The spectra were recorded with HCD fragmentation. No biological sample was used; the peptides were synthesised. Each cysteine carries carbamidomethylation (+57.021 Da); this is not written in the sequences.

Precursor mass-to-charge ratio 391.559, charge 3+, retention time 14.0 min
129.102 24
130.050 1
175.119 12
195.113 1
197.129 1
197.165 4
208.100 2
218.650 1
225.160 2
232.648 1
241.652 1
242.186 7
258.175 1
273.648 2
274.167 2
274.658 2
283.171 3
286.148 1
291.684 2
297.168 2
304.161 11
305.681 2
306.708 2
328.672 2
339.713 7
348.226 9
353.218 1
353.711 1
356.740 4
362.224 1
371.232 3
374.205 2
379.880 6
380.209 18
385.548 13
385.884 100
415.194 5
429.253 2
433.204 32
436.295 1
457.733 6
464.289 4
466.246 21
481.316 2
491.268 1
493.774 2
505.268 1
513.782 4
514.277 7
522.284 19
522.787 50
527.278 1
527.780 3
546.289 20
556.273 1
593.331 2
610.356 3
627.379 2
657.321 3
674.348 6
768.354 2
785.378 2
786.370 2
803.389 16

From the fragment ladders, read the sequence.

Precursor at m/z 391.559 and 3+, hence neutral mass 1171.655 Da.

y ions, from the C-terminus, starting at water plus a proton (19.018):
y1 175.119: +156.101 = R
y2 304.161: +129.042 = E
y3 433.204: +129.043 = E
y4 546.289: +113.085 = L/I
y5 674.348: +128.059 = Q
y6 803.389: +129.041 = E
Gap from the last y ion to MH+: 369.27 = unidentified residues

b ladder (N-terminus first), start = proton (1.007):
b2 242.186: +241.179 = perhaps K + L/I (order unknown)
b 627.379: +385.193 = unidentified residues

Joining the ladders at b 242.186 and y 803.389: 128.09 = K

Together the steps give (241.179 Da)KEQLEER, with each open stretch written as its mass. L = Leu or Ile.

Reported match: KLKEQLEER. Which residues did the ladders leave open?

- KL: calculated 241.179, observed 241.179
Calculated mass 1171.656 Da; observed 1171.655 Da.

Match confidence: almost certain, 99%
Fragment matches: y1 at 175.119, y3-H2O^2+ at 208.100, b2-NH3 at 225.160, b4-NH3^2+ at 241.652, b2 at 242.186, y4^2+ at 273.648, y2-H2O at 286.148, y2 at 304.161, b5-NH3^2+ at 305.681, y5-H2O^2+ at 328.672, int. LKE-H2O at 353.218, b6-NH3^2+ at 362.224, int. LKE at 371.232, p-NH3^3+ at 385.884, y3-H2O at 415.194, y3 at 433.204, y7-NH3^2+ at 457.733, y7^2+ at 466.246, b4-H2O at 481.316, b8-NH3^2+ at 491.268, y8-H2O^2+ at 513.782, y8-NH3^2+ at 514.277, y8^2+ at 522.787, y4 at 546.289, b5-NH3 at 610.356, b5 at 627.379, y5-NH3 at 657.321, y5 at 674.348, y6-H2O at 785.378, y6-NH3 at 786.370, y6 at 803.389